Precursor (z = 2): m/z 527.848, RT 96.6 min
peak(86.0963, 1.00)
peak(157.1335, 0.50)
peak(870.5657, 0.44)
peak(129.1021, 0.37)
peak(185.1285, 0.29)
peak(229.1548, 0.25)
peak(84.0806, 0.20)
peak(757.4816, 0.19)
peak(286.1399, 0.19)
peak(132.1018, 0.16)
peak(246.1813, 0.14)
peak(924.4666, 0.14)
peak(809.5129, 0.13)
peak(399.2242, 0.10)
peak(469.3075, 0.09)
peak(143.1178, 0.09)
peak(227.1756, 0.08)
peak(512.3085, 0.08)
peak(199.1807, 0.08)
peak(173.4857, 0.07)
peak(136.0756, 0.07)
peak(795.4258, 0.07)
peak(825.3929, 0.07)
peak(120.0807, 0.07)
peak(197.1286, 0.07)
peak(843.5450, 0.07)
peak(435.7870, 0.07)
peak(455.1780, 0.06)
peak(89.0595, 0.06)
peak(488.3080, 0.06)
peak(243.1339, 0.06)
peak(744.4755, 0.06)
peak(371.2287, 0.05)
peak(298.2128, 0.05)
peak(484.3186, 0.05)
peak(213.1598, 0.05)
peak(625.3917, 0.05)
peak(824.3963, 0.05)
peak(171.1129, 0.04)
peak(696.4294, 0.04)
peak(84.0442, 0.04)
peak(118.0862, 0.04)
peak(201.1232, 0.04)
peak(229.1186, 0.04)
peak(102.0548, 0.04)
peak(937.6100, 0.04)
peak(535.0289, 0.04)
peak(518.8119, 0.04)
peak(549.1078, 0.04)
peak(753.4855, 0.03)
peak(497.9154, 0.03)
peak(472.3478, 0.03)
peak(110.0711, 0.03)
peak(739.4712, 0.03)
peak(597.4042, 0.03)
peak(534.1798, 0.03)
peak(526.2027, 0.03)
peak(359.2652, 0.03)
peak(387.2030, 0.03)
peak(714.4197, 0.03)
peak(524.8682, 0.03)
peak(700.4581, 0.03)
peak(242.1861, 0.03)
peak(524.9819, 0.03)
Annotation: y1 (118.0862), y2 (246.1813), y3 (359.2652), y4 (472.3478), y6 (700.4581), y7 (757.4816), y8 (870.5657), y8++ (435.7870), b2 (185.1285), b3 (298.2128), b7 (696.4294), b8 (809.5129), b9 (937.6100), b9++ (469.3075), y2-NH3 (229.1548), y7-H2O (739.4712), a2 (157.1335), internal LG-CO (143.1178), internal LG (171.1129), internal IL-CO (199.1807), internal DI-CO (201.1232), internal IL (227.1756), internal DI (229.1186), internal LK (242.1861), internal LGD (286.1399), internal ILGD (399.2242), Imm-K-NH3 (84.0806), Imm-L/I (86.0963)
Sequence: AILGDILLKV
ID confidence: 99%
Monoisotopic mass: 1053.6798 Da
Explained intensity: 65%
Bonds covered: 7 of 9
Protein's organism: Homo sapiens

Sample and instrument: Origin (species): Homo sapiens. Sample conditions: run type: fraction series; strain: SK-N-MC expressing HLA-A*02:01; material: cells; health: Ewing sarcoma; treatment: interferon gamma; dose: 100 IU/mL; time: 24 h; extract: HLA class I peptides (bb7.2 immunoprecipitation); fraction: 4. No digest: the peptides were measured without adding a protease. These are HCD spectra acquired on Orbitrap Fusion.